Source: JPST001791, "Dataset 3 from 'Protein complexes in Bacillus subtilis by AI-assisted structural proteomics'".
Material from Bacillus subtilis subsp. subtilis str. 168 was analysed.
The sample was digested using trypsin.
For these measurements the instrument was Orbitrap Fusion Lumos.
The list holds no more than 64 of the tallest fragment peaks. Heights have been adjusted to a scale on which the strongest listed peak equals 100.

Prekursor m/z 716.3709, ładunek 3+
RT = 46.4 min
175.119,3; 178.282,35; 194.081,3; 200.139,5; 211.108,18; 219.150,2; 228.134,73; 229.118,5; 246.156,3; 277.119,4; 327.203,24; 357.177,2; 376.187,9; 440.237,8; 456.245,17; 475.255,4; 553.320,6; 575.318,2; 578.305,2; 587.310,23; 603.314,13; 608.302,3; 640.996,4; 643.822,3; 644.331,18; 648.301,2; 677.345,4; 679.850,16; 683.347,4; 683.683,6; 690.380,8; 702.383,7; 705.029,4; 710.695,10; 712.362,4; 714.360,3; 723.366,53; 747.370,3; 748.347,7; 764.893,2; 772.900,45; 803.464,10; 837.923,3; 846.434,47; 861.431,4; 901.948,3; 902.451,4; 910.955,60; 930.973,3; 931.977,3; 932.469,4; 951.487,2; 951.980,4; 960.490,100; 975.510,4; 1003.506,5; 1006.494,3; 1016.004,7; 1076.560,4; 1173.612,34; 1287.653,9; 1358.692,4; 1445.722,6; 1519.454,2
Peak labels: 175.12: y1+ +R, 246.16: y2+ +A, 440.24: y4+ +GH, 553.32: y5+ +L, 690.38: y6+ +H, 803.46: y7+ +L, 975.51: y9+ +GD, 1076.56: y10+ +T, 1173.61: y11+ +P, 587.31: y11++, 1287.65: y12+ +N, 644.33: y12++, 1358.69: y13+ +A, 679.85: y13++, 1445.72: y14+ +S, 723.37: y14++, 772.90: y15++ +V, 846.43: y16++ +F, 910.96: y17++ +E, 960.49: y18++ +V, 683.35: y19+++ +Q, 228.13: b2+ +VQ, 327.20: b3+ +V, 456.25: b4+ +E, 603.31: b5+ +F, 702.38: b6+ +V, 951.49: b18++, 578.31: y11-H2O++, 714.36: y14-H2O++, 837.92: y16-NH3++, 901.95: y17-H2O++, 902.45: y17-NH3++, 951.98: y18-NH3++, 1016.00: y19-NH3++, 211.11: b2-NH3+, 200.14: a2+, 575.32: a5+, 710.70: precursor-NH3+++, 229.12: int(VE), 277.12: int(EF), 357.18: int(QVE), 376.19: int(VEF), 475.26: int(VEFV), 683.68: y19+++ isotope
Best candidate: VQVEFVSANPTGDLHLGHAR 0.99
Error: -0.5 ppm
Intensity explained: 87%
Bond coverage: 17 of 19
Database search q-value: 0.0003
Organism: Bacillus subtilis